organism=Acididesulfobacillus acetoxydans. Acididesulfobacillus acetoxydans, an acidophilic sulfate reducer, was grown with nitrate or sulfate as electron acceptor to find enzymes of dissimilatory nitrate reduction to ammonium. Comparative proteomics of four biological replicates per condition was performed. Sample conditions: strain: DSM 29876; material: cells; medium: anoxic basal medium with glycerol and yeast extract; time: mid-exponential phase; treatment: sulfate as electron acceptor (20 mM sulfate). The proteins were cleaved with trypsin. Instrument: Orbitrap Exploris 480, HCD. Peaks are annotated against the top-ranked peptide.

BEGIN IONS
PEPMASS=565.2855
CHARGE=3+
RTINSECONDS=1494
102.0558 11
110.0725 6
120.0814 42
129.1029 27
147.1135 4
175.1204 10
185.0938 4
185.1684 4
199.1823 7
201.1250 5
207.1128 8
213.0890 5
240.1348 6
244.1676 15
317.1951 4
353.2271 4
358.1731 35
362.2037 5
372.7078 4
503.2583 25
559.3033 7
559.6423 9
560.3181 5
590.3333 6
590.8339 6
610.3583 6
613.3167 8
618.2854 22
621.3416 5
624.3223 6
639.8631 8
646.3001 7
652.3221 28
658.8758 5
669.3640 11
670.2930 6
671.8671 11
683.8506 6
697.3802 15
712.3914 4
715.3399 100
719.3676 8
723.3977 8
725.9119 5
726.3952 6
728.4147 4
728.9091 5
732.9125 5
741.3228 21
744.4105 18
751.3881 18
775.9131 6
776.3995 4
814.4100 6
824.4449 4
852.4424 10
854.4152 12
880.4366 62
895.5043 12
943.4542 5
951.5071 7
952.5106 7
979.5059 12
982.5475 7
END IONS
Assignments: 175.1204 (y1) | 317.1951 (y3) | 503.2583 (y5) | 618.2854 (y6) | 715.3399 (y7) | 358.1731 (y7²⁺) | 814.4100 (y8) | 943.4542 (y9) | 652.3221 (b6) | 751.3881 (b7) | 880.4366 (b8) | 979.5059 (b9) | 723.3977 (a7) | 852.4424 (a8) | 951.5071 (a9) | 185.0938 (int PD-CO) | 213.0890 (int PD) | 102.0558 (immonium E) | 120.0814 (immonium F) | 952.5106 (a9 isotope)
Sequence: SRGFGFVEVPDGEAAR
ID confidence: 0.99
Chemical formula: C74H112N22O24
Calculated mass: 1692.8220 Da
Mass error: +7.5 ppm
Matched intensity: 55%
Protein match: RNA recognition motif. (A.k.a. RRM, RBD, or RNP domain) (DEACI_0018, A0A8S0XA02)
Taxon: Acididesulfobacillus acetoxydans
Measured neutral mass: 1692.835 Da
Order taken from the database: S1-F6, G12-E13